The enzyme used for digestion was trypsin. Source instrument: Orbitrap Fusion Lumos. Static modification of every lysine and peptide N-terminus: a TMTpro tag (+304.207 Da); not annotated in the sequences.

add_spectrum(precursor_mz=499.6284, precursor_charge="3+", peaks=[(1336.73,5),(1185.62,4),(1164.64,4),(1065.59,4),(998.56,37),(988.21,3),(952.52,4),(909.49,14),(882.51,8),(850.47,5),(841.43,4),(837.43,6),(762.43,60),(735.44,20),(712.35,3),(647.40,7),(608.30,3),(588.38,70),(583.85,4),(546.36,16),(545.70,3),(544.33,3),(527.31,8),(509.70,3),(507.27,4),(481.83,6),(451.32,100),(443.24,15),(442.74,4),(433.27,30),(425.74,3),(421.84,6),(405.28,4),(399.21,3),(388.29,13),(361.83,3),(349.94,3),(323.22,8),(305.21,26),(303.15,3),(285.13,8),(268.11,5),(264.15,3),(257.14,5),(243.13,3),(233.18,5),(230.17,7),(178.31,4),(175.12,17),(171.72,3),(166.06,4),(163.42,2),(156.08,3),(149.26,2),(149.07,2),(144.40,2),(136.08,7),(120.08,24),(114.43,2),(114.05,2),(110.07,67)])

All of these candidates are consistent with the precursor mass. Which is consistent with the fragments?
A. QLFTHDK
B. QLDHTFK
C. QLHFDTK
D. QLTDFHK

Answer: D
The number of matched b and y ions is 3 for A, 3 for B, 3 for C and 10 for D.

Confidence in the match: secure, 99%
Assignments:
110.07  immonium H
120.08  immonium F
257.14  int. FH-28
285.13  int. FH
305.21  cleaved tag
405.28  a1
425.74  y4(2+)
433.27  b1
451.32  y1
546.36  b2
588.38  y2
647.40  b3
735.44  y3
762.43  b4
850.47  y4
909.49  b5